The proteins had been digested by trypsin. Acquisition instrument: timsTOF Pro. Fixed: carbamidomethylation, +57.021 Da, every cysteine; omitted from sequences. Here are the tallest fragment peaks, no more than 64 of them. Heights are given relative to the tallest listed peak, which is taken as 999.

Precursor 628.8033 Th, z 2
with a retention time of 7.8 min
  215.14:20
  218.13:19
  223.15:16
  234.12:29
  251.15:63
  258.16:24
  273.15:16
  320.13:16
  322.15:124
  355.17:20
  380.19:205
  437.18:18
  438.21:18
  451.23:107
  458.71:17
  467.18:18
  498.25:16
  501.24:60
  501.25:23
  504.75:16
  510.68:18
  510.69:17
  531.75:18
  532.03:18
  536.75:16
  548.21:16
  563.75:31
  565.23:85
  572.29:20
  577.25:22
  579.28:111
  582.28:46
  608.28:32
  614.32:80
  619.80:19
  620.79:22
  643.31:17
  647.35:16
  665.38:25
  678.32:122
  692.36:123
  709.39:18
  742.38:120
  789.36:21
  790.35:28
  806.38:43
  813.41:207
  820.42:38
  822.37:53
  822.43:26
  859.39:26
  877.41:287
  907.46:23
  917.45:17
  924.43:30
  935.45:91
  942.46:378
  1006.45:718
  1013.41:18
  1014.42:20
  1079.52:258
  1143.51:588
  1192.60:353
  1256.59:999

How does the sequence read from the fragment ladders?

The neutral mass calculated from the precursor m/z 628.8033 and charge 2+ is 1255.592 Da.

Starting from water plus a proton (19.018), the y series reads from the C-terminus:
y2 322.15: +303.13 = a gap, perhaps M(+15.99) + R
y3 437.18: +115.03 = D
y4 565.23: +128.05 = Q
y5 678.32: +113.09 = L/I
y6 806.38: +128.06 = Q
y7 877.41: +71.03 = A
y8 1006.45: +129.04 = E
y9 1143.51: +137.06 = H
From the last y ion to the whole peptide (MH+): 113.09 = L/I

Here is the b series, read from the N-terminus and starting from a proton (1.007):
b2 251.15: +250.14 = a gap, perhaps H + L/I
b3 380.19: +129.04 = E
b4 451.23: +71.04 = A
b5 579.28: +128.05 = Q
b6 692.36: +113.08 = L/I
b7 820.42: +128.06 = Q
b8 935.45: +115.03 = D
Gap between the last b ion and the whole peptide (MH+, less water): 303.14 = a gap, perhaps M(+15.99) + R

From these steps alone: LHEAQLQD(303.13 Da). Each L may be isoleucine.

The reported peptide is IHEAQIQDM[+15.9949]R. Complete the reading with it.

M[+15.9949]R weighs 303.137, for the gap of 303.13.
Peptide mass: 1255.598 Da (calculated).

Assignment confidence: 99%
Fragment ions: 223.15 is a2, 251.15 is b2, 322.15 is y2, 380.19 is b3, 437.18 is y3, 451.23 is b4, 501.24 is y4-CH4SO, 548.21 is y4-NH3, 565.23 is y4, 579.28 is b5, 614.32 is y5-CH4SO, 619.80 is precursor-H2O 2+, 678.32 is y5, 692.36 is b6, 742.38 is y6-CH4SO, 789.36 is y6-NH3, 806.38 is y6, 813.41 is y7-CH4SO, 820.42 is b7, 859.39 is y7-H2O, 877.41 is y7, 907.46 is a8, 917.45 is b8-H2O, 935.45 is b8, 942.46 is y8-CH4SO, 1006.45 is y8, 1079.52 is y9-CH4SO, 1143.51 is y9, 1256.59 is precursor